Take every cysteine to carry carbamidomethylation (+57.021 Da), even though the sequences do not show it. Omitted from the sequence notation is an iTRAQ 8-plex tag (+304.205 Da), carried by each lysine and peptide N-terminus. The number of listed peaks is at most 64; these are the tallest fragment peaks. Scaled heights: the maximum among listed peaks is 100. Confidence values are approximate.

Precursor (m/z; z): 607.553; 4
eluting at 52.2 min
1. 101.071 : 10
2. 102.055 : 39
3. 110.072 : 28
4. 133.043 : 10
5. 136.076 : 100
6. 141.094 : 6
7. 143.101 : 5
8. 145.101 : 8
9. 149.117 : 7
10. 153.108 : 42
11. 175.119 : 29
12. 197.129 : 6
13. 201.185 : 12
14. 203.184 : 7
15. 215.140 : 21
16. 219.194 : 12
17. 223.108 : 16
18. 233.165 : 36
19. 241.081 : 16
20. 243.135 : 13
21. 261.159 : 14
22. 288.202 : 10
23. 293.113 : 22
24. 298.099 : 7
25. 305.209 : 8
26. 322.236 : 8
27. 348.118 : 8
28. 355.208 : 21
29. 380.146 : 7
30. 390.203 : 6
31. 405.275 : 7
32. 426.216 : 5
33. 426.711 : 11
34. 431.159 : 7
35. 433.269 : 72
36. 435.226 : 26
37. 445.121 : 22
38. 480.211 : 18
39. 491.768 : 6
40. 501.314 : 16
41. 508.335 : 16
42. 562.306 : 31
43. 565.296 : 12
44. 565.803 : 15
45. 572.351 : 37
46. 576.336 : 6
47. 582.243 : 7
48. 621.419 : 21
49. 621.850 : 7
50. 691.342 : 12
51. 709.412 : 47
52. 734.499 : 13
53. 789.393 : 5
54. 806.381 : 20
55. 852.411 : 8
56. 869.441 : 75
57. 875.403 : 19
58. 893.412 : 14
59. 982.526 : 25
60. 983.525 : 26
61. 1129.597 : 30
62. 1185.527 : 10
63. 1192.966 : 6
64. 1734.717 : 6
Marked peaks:
175.119 y1 +R
288.202 y2 +I
501.314 y4 +NV
572.351 y5 +A
709.412 y6 +H
355.208 y6^2
869.441 y7 +C
435.226 y7^2
982.526 y8 +I
491.768 y8^2
1129.597 y9 +F
565.296 y9^2
621.850 y10^2 +I
433.269 b1 +Q
562.306 b2 +E
691.342 b3 +E
806.381 b4 +D
893.412 b5 +S
1185.527 b7 +YE
852.411 y7-17
426.711 y7-17^2
875.403 b5-18
405.275 a1
215.140 int(EI-28)
233.165 int(IF-28)
243.135 int(EI)
261.159 int(IF)
293.113 int(YE)
298.099 int(CH)
380.146 int(SYE)
390.203 int(EIF)
101.071 immonium Q
102.055 immonium E
110.072 immonium H
133.043 immonium C(cam)
136.076 immonium Y
305.209 intact tag
565.803 y9^2 iso1
983.525 y8 iso1
Rank 1: QEEDSYEIFICHANVIR
Certainty: near certain
Chemical formula: C99[13C]7H163N28[15N]O34S
Calculated monoisotopic mass: 2426.1843 Da
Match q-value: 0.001
Source protein: Serine/threonine-protein phosphatase PGAM5, mitochondrial (Pgam5, Q562B5)
Residues: 218-234
Measured neutral mass: 2426.183 Da
Residues whose order the peaks leave open: Y6-E7, N14-V15

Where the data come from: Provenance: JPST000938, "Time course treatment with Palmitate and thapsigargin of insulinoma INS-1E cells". The sample material stems from Rattus rattus. Sample conditions: material: INS-1E insulinoma cells; strain: INS-1E. Proteins were digested with trypsin. Mass spectrometer LTQ Orbitrap Velos, fragmentation HCD.